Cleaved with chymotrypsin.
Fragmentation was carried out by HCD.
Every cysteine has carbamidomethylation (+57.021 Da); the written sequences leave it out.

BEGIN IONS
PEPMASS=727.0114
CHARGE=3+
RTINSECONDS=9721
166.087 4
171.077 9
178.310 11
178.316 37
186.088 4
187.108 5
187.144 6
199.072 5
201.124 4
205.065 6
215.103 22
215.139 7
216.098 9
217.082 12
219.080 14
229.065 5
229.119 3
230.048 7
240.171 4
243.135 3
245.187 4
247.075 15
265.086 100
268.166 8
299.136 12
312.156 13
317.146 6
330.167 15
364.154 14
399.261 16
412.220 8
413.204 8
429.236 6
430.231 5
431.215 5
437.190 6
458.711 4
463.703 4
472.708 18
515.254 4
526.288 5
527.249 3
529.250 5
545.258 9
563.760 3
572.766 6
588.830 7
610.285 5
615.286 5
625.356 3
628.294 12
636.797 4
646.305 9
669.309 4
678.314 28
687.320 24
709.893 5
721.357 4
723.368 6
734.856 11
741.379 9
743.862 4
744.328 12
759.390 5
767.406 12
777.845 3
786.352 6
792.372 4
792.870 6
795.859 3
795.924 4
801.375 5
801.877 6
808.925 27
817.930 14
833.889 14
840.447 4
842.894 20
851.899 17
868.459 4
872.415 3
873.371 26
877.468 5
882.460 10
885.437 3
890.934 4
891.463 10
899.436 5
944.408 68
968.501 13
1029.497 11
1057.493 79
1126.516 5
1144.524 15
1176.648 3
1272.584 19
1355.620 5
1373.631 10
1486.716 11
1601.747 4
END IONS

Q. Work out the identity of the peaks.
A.
m/z 265.09: y2
m/z 1057.49: b10
m/z 944.41: b9
m/z 678.31: b13-H2O++
m/z 873.37: b8
m/z 687.32: b13++
m/z 215.10: int(VD)
m/z 842.89: b16-H2O++
m/z 1272.58: b12
m/z 472.71: b9++
m/z 851.90: b16++
m/z 1144.52: b11
m/z 247.08: y2-H2O
m/z 330.17: int(TID)
m/z 364.15: y3
m/z 312.16: int(TID-H2O)
m/z 299.14: int(SQT-H2O)
m/z 744.33: b7
m/z 217.08: int(DT)
m/z 734.86: b14-H2O++
m/z 1486.72: b14
m/z 1029.50: a10
m/z 1373.63: b13
m/z 216.10: int(QS)
m/z 215.14: int(TI)
m/z 317.15: int(SQT)
m/z 429.24: int(DTIV)
m/z 187.14: int(TI-CO)
m/z 792.87: b15-NH3++
m/z 437.19: b8++
m/z 801.88: b15++ isotope
m/z 572.77: b11++
m/z 187.11: int(VD-CO)
m/z 801.38: b15++
m/z 1355.62: b13-H2O
m/z 431.22: int(TIDT)
m/z 899.44: b17-H2O++
m/z 199.07: int(DT-H2O)
m/z 529.25: b10++
m/z 615.29: b6
m/z 430.23: int(ISQT)
m/z 1126.52: b11-H2O
m/z 792.37: b15-H2O++
m/z 636.80: b12++
m/z 463.70: b9-H2O++
m/z 201.12: int(IS)
m/z 186.09: b2
m/z 1601.75: b15
m/z 743.86: b14++
m/z 229.12: int(ID)
m/z 563.76: b11-H2O++

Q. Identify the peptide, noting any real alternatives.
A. GQSRDAEEAISQTIDTIVDM (prob. 0.99)

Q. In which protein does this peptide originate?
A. Collagen alpha-1(VI) chain (COL6A1, P12109), residues 219 to 238.

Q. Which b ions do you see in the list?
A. b2, b6, b7, b8, b9, b10, b11, b12, b13, b14, b15 and b16.

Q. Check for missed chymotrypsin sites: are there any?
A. Zero missed sites.